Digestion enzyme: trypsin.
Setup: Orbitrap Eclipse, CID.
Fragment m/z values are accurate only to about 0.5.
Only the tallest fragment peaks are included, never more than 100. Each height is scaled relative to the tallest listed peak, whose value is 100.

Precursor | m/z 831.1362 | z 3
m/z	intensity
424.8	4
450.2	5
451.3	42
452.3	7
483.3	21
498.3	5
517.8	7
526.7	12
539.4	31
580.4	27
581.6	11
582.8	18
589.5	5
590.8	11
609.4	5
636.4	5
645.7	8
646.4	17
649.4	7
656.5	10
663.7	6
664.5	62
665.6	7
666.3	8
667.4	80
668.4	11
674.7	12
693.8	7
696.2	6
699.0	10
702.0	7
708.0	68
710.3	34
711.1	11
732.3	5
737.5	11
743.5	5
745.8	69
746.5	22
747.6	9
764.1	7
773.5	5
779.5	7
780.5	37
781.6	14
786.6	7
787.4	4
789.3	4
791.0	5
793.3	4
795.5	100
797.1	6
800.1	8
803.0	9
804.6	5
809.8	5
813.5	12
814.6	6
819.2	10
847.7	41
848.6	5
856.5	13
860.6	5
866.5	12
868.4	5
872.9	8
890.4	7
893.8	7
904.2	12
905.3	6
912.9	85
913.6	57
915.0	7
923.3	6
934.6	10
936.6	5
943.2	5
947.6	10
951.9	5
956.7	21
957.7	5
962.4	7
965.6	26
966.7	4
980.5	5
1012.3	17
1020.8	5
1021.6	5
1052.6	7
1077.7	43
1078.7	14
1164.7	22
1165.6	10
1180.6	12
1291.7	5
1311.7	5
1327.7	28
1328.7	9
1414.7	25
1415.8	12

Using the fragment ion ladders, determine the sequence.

The precursor is at m/z 831.1362, its charge is 3+, and its neutral mass is 2490.387 Da.

Series: y; read from: C-terminus; start: water plus a proton (19.018):
y1 451.3: +432.3 = K(+304.21)
y2 580.4: +129.1 = E
y3 667.4: +87.0 = S
y4 780.5: +113.1 = L/I
y 1077.7: +297.2 = a gap (could be C(+57.02) + H, in either order)
y 1164.7: +87.0 = S
y 1311.7: +147.0 = F
Spacing between the final y ion and MH+: 1179.7 = an unread stretch

Starting from a proton (1.007), the b series reads from the N-terminus:
b 636.4: +635.4 = an unread stretch
b 737.5: +101.1 = T
b 866.5: +129.0 = E
b 965.6: +99.1 = V
b 1052.6: +87.0 = S
b 1180.6: +128.0 = Q
b 1327.7: +147.1 = F
b 1414.7: +87.0 = S

The steps fix [635.4]TEVSQFS[297.2]LSEK(tmtpro), where a mass stands for residues that they leave open. Leu and Ile weigh the same, so both are written L.

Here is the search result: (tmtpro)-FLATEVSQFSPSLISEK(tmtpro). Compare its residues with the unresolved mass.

- (tmtpro)-FLA: calculated 635.397, observed 635.4
- PSL: calculated 297.169, observed 297.2
Calculated mass 2490.387 Da; observed 2490.387 Da.

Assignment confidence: confident
Annotated peaks: 451.3 = y1+, 580.4 = y2+, 667.4 = y3+, 780.5 = y4+, 1077.7 = y7+, 539.4 = y7++, 1164.7 = y8+, 582.8 = y8++, 1311.7 = y9+, 656.5 = y9++, 764.1 = y11++, 813.5 = y12++, 636.4 = b3+, 737.5 = b4+, 866.5 = b5+, 965.6 = b6+, 483.3 = b6++, 1052.6 = b7+, 1180.6 = b8+, 590.8 = b8++, 1327.7 = b9+, 664.5 = b9++, 1414.7 = b10+, 708.0 = b10++, 800.1 = b12++, 856.5 = b13++, 912.9 = b14++, 956.7 = b15++, 649.4 = y3-H2O+, 699.0 = b10-H2O++, 847.7 = b13-H2O++, 904.2 = b14-H2O++, 947.6 = b15-H2O++ or b6-H2O+, 1012.3 = b16-H2O++ or y16-NH3++, 668.4 = y3+ isotope, 781.6 = y4+ isotope, 966.7 = b6+ isotope, 1078.7 = y7+ isotope, 1165.6 = y8+ isotope, 1328.7 = b9+ isotope, 1415.8 = b10+ isotope